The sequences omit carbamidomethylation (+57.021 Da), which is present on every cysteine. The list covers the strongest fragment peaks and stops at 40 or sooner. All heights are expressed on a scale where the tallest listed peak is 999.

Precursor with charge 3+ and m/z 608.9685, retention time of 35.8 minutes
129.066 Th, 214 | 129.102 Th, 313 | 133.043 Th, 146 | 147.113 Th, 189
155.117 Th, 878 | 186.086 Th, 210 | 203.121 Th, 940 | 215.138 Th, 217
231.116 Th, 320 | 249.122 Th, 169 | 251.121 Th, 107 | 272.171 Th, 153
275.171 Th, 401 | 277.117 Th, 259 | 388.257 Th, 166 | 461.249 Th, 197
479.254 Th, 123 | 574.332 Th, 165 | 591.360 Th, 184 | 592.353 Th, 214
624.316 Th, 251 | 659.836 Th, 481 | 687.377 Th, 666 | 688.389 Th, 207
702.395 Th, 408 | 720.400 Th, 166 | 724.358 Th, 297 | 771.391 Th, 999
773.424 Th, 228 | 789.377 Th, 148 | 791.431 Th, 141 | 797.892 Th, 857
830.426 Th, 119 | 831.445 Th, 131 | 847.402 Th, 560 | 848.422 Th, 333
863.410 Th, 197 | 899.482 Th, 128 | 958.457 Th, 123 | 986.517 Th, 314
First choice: VMFEANFSKPNCKPR (0.99)
Mods: only the fixed ones | Precursor error: +1.4 ppm | Intensity explained: 48%
Annotation:
133.043,C(cam) immonium
186.086,int. AN
203.121,a2
231.116,b2
249.122,int. FE-CO
272.171,y2
277.117,int. FE
624.316,y10^2
659.836,y11^2
724.358,y12^2
771.391,y6
789.377,y13-NH3^2
797.892,y13^2
863.410,y14^2
899.482,y7
986.517,y8
Probably mixed in: EIVHLQAGQCGNQIGAK (3+), giving y1 147.113, y3 275.171, y4 388.257, y7 687.377, b6 720.400, y8 847.402

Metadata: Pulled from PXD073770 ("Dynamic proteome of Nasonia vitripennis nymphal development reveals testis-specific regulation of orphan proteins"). This sample is of Nasonia vitripennis origin. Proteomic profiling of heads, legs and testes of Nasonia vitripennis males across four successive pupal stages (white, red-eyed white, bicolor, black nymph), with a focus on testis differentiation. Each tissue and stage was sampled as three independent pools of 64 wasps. The proteins had been digested by trypsin. Measured on Q Exactive HF.